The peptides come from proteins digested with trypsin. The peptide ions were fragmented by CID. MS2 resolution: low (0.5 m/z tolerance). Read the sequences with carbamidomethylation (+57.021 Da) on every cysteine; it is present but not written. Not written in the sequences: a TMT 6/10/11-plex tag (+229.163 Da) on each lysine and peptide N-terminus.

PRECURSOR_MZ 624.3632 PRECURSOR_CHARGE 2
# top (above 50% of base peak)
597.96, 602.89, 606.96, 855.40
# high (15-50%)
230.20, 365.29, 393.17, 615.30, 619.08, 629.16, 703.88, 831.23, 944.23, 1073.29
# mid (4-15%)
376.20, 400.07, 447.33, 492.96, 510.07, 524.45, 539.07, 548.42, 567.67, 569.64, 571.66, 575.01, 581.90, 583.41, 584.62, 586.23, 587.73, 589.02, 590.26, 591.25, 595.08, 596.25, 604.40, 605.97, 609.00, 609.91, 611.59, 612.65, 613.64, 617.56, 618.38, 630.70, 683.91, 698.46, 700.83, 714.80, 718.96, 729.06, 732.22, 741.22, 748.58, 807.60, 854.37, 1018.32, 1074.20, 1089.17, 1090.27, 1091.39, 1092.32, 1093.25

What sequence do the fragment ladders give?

The precursor appears at m/z 624.3632 with charge 2+; its neutral mass is 1246.712 Da.

Beginning at a proton (1.007), read the b ions from the N-terminus:
b1 393.17: +392.16 = Y with the terminal +229.16
b3 619.08: +225.91 = a gap that fits E + P, or L/I + L/I (order open)
b4 732.22: +113.14 = L/I
b5 831.23: +99.01 = V
b6 944.23: +113.00 = L/I
b7 1073.29: +129.06 = E
MH+ less water exceeds the last b ion by 156.42, corresponding to R

So far the sequence reads Y[gap 225.91]LVLER, with masses in place of the unread parts. Leu and Ile weigh the same, so both are written L.

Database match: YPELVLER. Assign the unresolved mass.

Gap 225.91 -> PE (226.095)
The peptide's calculated mass is 1246.712 Da.

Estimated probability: 98%
Annotation:
ion	m/z
b1	393.17
y3-NH3	400.07
a3	591.25
prec-H2O²⁺	615.30
b3	619.08
y5	629.16
b4	732.22
y6-NH3	741.22
b5	831.23
y7	855.40
b6	944.23
b7	1073.29
b7+i	1074.20